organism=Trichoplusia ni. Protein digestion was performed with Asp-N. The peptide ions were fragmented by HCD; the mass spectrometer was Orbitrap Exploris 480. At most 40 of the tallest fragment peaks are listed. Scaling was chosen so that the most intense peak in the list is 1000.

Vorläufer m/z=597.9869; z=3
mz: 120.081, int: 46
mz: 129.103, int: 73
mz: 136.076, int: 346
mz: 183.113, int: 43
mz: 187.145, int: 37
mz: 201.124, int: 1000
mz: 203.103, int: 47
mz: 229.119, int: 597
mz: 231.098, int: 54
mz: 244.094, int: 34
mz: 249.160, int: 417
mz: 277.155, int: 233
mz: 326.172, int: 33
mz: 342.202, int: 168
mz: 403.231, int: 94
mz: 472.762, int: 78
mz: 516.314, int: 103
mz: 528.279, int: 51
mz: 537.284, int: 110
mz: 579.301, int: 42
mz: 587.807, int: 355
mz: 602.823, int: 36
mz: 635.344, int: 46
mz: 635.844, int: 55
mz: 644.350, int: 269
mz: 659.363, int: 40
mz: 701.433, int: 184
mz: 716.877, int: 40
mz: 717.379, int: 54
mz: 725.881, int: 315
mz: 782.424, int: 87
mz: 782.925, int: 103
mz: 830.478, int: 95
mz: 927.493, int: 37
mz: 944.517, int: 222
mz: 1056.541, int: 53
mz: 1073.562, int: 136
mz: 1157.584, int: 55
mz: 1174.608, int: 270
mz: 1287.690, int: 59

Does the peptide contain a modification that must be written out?
Negative.

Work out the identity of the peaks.
403.231 (y3+), 516.314 (y4+), 701.433 (y6+), 830.478 (y7+), 944.517 (y8+), 472.762 (y8++), 1073.562 (y9+), 537.284 (y9++), 1174.608 (y10+), 587.807 (y10++), 1287.690 (y11+), 644.350 (y11++), 725.881 (y12++), 782.424 (y13++), 229.119 (b2+), 342.202 (b3+), 927.493 (y8-NH3+), 1056.541 (y9-NH3+), 528.279 (y9-H2O++), 1157.584 (y10-NH3+), 635.344 (y11-H2O++), 716.877 (y12-H2O++), 201.124 (a2+), 203.103 (internal TE-CO), 231.098 (internal TE), 244.094 (internal EN), 249.160 (internal LY-CO), 277.155 (internal LY), 136.076 (Imm-Y), 635.844 (y11-H2O++ isotope), 717.379 (y12-H2O++ isotope), 782.925 (y13++ isotope)

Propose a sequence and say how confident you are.
DLLYLTENEGKLRLD
Estimated confidence: confident

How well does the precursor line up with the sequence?
Taking 597.9878 as the calculated m/z, the error equals -1.4 ppm.